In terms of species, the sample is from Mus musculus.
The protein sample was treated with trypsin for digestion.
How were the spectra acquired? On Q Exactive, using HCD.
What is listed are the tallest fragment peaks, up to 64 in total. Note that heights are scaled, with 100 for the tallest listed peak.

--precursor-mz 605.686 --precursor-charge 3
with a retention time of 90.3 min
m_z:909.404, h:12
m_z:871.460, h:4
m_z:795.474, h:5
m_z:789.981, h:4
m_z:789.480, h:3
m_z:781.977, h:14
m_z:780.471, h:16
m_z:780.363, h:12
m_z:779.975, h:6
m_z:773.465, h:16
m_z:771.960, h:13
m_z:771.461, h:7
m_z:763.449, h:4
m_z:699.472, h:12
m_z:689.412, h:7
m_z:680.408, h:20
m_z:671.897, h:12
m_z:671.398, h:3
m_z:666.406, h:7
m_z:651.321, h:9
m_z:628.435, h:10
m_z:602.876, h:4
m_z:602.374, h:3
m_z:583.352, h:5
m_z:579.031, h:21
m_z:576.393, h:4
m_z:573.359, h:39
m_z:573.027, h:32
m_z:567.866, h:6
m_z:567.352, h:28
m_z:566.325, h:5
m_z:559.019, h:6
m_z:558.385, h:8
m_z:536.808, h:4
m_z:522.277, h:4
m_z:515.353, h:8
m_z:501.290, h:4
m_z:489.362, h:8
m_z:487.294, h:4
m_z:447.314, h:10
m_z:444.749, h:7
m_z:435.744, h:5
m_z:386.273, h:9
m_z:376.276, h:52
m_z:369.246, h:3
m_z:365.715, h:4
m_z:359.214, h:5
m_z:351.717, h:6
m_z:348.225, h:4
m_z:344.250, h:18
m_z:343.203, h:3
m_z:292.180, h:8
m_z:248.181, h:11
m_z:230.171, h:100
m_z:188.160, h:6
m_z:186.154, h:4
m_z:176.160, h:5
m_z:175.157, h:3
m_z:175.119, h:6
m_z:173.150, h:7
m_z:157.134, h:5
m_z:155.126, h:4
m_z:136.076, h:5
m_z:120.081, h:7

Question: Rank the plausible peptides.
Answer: [TMT6plex]-RQS[Phospho]FASLALRK[TMT6plex], 99%

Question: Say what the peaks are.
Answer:
230.171	cleaved tag
376.276	y1
573.359	prec-H3PO4³⁺ 13C
573.027	prec-H3PO4³⁺
699.472	y4-NH3
628.435	y3-NH3
386.273	b1
515.353	y2-NH3
292.180	b3-H3PO4²⁺
444.749	b6-H3PO4²⁺
120.081	immonium F
666.406	y10-H3PO4²⁺
567.866	y8²⁺
583.352	b3-H3PO4
536.808	b8-H3PO4²⁺
365.715	b4-H3PO4²⁺
501.290	b7-H3PO4²⁺
602.876	y9-H3PO4²⁺ 13C
671.398	b10-H3PO4²⁺
602.374	y9-H3PO4²⁺

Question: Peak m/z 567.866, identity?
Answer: m/z: 567.866 | Ion: y8²⁺ | Description: the last 8 residues (FASLALRK), charge 2+

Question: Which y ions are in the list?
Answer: y1 and y8.

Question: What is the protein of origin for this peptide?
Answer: Ankyrin-3 (Ank3, G5E8K5), residues 1449 to 1459.